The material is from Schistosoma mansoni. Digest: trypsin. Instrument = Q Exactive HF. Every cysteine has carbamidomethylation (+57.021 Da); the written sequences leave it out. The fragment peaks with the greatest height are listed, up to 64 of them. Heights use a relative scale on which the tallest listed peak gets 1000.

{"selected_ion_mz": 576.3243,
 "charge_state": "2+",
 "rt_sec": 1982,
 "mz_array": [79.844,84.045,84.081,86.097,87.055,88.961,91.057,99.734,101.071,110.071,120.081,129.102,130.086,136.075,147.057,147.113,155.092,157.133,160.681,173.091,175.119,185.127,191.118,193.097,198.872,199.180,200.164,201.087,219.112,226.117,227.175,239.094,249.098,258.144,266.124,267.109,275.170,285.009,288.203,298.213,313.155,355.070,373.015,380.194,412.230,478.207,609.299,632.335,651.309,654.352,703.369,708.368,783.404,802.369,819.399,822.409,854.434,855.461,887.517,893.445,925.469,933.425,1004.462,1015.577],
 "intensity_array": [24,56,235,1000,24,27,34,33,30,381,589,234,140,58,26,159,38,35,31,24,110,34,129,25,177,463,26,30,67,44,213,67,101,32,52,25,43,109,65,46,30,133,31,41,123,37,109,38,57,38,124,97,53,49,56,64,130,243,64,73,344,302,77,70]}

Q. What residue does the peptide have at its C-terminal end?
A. Lysine [K].

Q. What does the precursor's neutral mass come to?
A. 1150.634 Da = 2 × (m/z − 1.00728).

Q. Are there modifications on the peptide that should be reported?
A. No modification to report.

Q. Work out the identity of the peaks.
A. Imm-E-H2O = 84.045, Imm-K-NH3 = 84.081, Imm-L/I = 86.097, Imm-Q = 101.071, Imm-H = 110.071, y1-H2O = 129.102, y1-NH3 = 130.086, y1 = 147.113, int(LA-CO) = 157.133, int(AE-CO) = 173.091, int(LA) = 185.127, a2 = 199.180, int(AE) = 201.087, b2 = 227.175, int(EH-H2O) = 249.098, y2-NH3 = 258.144, int(HQ) = 266.124, int(EH) = 267.109, y2 = 275.170, b3 = 298.213, int(LEH) = 380.194, y3 = 412.230, y5 = 654.352, y6 = 783.404, y7 = 854.434, y8 = 925.469

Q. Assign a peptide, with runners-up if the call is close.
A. LLAAELEHQK
Match confidence: 0.99
Apparently also in the isolation window: FADDANTEIR [z=2] - y1 = 175.119, b2 = 219.112, y2 = 288.203, y5 = 632.335, y6 = 703.369, y8 = 933.425, y9 = 1004.462